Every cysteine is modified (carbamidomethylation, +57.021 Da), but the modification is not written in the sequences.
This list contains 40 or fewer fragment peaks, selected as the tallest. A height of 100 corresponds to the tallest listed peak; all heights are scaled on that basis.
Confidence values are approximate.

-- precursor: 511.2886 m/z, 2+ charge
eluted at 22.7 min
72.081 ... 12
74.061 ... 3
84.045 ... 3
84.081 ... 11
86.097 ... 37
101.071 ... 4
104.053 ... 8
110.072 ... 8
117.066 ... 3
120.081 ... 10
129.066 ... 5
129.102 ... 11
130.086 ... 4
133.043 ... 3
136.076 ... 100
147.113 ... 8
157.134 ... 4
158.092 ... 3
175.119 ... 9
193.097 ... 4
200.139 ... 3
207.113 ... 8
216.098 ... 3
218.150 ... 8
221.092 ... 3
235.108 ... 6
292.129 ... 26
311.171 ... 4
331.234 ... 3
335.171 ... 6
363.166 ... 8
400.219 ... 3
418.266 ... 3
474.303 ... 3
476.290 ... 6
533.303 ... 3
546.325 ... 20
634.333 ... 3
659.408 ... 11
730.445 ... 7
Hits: {"AGYAIGASLAK": "99%"}
Modified residues: none; Molecular formula: C46H76N12O14; Precursor error: +2.2 ppm; Explained intensity: 77%; Cleavages seen: 8 of 10; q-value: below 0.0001; Measured neutral mass: 1020.563 Da; Order not fixed by the main ion series: A1-G2, G6-A7
Fragment annotation: 147.113 y1; 218.150 y2; 331.234 y3; 418.266 y4; 546.325 y6; 659.408 y7; 730.445 y8; 129.066 b2; 292.129 b3; 363.166 b4; 129.102 y1-H2O; 130.086 y1-NH3; 200.139 y2-H2O; 101.071 a2; 335.171 a4; 193.097 int(GY-CO); 207.113 int(YA-CO); 216.098 int(GAS); 221.092 int(GY); 235.108 int(YA); 84.081 imm K-NH3; 86.097 imm L/I; 136.076 imm Y

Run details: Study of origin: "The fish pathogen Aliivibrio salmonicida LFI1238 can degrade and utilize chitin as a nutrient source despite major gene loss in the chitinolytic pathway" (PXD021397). Material from Aliivibrio salmonicida LFI1238 was analysed. Sample conditions: strain: LFI1238; medium: minimal medium with 1% beta-chitin as sole carbon source; time: mid-exponential phase. The proteins were cleaved with trypsin. MS/MS on Q Exactive, fragmentation by HCD.